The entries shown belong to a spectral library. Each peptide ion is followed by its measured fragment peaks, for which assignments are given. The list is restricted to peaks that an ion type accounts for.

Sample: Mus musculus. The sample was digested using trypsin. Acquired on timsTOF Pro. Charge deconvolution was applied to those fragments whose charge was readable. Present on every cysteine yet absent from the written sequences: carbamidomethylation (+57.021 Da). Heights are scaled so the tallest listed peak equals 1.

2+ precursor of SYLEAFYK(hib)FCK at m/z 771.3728
223.1057 | 0.07 [a2]
251.1022 | 0.14 [b2]
364.1856 | 0.09 [b3]
378.2007 | 0.05 [internal YK(hib)]
454.2138 | 0.23 [y3]
493.2280 | 0.26 [b4]
525.2714 | 0.05 [internal FYK(hib)]
536.2714 | 0.11 [a5]
564.2668 | 0.10 [b5]
580.7745 | 0.05 [y8-H2O 2+]
596.3060 | 0.09 [internal AFYK(hib)]
668.3398 | 0.41 [y4]
683.3356 | 0.14 [a6]
711.3351 | 0.25 [b6]
831.4039 | 0.63 [y5]
978.4753 | 0.87 [y6]
1049.5150 | 1.00 [y7]
1088.5406 | 0.05 [b8]
1178.5540 | 0.68 [y8]
1274.6293 | 0.08 [y9-NH3]
1291.6407 | 0.60 [y9]
Chance of being right: 90%

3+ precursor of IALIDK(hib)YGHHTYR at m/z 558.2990
298.2099 | 0.02 [b3]
411.2944 | 0.01 [b4]
467.2198 | 0.02 [y7 2+]
576.2907 | 0.03 [y4]
770.3686 | 0.01 [y6]
933.4348 | 0.02 [y7]
1147.5706 | 0.06 [y8]
1244.5746 | 0.03 [y9-H2O]
1262.5923 | 0.39 [y9]
1375.6793 | 0.56 [y10]
1470.7465 | 0.03 [y11-H2O]
1488.7611 | 0.84 [y11]
1559.7977 | 0.67 [y12]
1672.8810 | 1.00 [p]
Chance of being right: 90%

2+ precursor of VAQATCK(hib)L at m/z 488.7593
299.1686 | 0.04 [b3]
346.2298 | 0.07 [y2]
423.2102 | 0.17 [b7 2+]
479.7505 | 0.13 [p-H2O 2+]
506.2624 | 0.21 [y3]
607.3063 | 0.10 [y4]
631.2876 | 0.10 [b6]
678.3465 | 0.18 [y5]
827.4186 | 0.04 [b7-H2O]
845.4197 | 0.13 [b7]
877.4495 | 0.05 [y7]
976.5119 | 1.00 [p]
Chance of being right: 90%